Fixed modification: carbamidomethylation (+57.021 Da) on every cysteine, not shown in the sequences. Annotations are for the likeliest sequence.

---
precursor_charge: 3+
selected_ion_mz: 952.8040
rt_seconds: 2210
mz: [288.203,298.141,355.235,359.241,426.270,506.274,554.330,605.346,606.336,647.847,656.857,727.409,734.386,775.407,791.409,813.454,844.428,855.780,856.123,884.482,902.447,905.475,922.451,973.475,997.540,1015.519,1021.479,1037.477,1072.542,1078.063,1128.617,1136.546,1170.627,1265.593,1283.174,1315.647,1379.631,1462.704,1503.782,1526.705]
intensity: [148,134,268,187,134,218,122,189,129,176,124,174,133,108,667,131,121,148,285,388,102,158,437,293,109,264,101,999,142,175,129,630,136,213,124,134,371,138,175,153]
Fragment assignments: 288.20 -> y2; 355.24 -> b3; 359.24 -> y3; 426.27 -> b4; 506.27 -> y4; 554.33 -> b5; 605.35 -> y5; 727.41 -> y7-CH4SO; 734.39 -> y6; 791.41 -> y7; 813.45 -> b8; 884.48 -> b9; 922.45 -> y8; 973.48 -> y9-CH4SO; 1015.52 -> b10; 1037.48 -> y9; 1072.54 -> y10-CH4SO; 1128.62 -> b11; 1136.55 -> y10; 1265.59 -> y11; 1379.63 -> y12; 1462.70 -> y13-CH4SO; 1526.71 -> y13
Match: LIQAQSTAAMLTTFNEVDMGEVM[+15.9949]ALR 0.99
Modifications: oxidation on M23
Formula: C121H202N32O41S3
Bond coverage: 19 of 25
Precursor neutral mass: 2855.390 Da

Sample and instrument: Taxonomy: Myxococcus xanthus. Sample conditions: material: cells; treatment: biotin 100 µM and cephalexin 35 µg/ml; time: 4 h; medium: 1% CTT liquid medium; extract: streptavidin enrichment of biotinylated proteins, on-bead tryptic digest. enzyme=trypsin. Precursors were fragmented using HCD; instrument: Orbitrap Exploris 480.